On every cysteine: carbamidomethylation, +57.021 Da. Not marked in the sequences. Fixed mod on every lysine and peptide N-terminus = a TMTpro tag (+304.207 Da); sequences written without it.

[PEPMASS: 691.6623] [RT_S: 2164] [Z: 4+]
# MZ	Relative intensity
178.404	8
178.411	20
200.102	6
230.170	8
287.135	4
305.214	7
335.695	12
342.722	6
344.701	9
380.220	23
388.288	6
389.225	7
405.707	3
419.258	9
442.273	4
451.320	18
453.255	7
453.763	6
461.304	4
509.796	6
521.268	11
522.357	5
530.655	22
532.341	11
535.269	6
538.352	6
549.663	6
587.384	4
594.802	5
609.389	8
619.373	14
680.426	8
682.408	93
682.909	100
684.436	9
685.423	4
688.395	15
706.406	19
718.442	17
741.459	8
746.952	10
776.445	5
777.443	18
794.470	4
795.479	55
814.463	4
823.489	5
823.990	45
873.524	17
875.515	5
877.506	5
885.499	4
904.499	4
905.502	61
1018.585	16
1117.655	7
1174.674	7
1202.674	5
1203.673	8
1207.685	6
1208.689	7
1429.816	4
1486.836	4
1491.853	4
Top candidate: NISSAQIVGPGPKPEASAK
Conf.: almost certain
Modifications: only the fixed ones
Calculated monoisotopic mass: 2762.6112 Da
Mass error: +3.2 ppm
Intensity explained: 50%
Bonds covered: 16 of 18
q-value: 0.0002
Protein: IST1 homolog (IST1, P53990)
Residues: 291-309
Protein's organism: Homo sapiens
Stretches of unproven order: P12-K13, P14-E15
Annotation: 200.102 internal AQ | 287.135 internal SAQ | 305.214 intact tag | 419.258 b1 | 451.320 y1 | 453.763 y6++ | 522.357 y2 | 530.655 y10+++ | 532.341 b2 | 549.663 y11+++ | 587.384 internal GPK | 609.389 y3 | 619.373 b3 | 680.426 y4 | 684.436 internal PGPK | 688.395 b4-H2O | 706.406 b4 | 718.442 y8++ | 746.952 y9++ | 777.443 b5 | 795.479 y10++ | 823.990 y11++ | 873.524 y12++ | 877.506 a6 | 905.502 b6 | 1018.585 b7 | 1117.655 b8 | 1174.674 b9

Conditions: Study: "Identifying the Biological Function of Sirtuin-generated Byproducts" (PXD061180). The biological material was derived from Homo sapiens. enzyme=trypsin. The instrument in this experiment was Orbitrap Fusion Lumos; ions were fragmented by HCD.